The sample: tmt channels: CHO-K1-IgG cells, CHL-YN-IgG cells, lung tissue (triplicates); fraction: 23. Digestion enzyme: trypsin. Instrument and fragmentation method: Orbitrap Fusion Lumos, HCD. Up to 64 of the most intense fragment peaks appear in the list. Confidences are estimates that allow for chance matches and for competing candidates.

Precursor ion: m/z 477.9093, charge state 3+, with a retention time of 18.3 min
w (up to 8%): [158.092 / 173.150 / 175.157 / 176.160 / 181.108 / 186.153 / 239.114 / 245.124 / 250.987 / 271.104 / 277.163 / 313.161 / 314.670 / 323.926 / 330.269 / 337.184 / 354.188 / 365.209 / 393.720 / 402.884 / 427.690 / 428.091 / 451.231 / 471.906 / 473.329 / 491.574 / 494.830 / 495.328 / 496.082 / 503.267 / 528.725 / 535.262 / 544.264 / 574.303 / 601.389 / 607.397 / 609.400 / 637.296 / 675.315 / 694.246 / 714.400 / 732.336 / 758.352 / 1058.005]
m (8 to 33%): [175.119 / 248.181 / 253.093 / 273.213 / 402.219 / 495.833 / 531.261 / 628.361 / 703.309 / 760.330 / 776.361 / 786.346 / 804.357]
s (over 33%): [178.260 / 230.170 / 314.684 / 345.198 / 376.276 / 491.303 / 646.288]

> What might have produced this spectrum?
(tmt)-N(deam)GEDGTHDK(tmt) [99%]

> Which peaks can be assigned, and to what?
491.303 is y2+, 376.276 is y1+, 314.684 is y3++, 230.170 is intact tag, 345.198 is b1+, 646.288 is b4+, 703.309 is b5+, 776.361 is a6+, 786.346 is b6-H2O+, 531.261 is b3+, 628.361 is y3+, 804.357 is b6+, 253.093 is internal HD, 402.219 is b2+, 544.264 is y8++, 503.267 is a3+, 393.720 is y5++, 471.906 is parent-H2O+++, 365.209 is y4++, 675.315 is a5+, 239.114 is internal TH, 451.231 is y6++, 528.725 is b8++, 535.262 is y8-H2O++

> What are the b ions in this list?
b1, b2, b3, b4, b5, b6 and b8.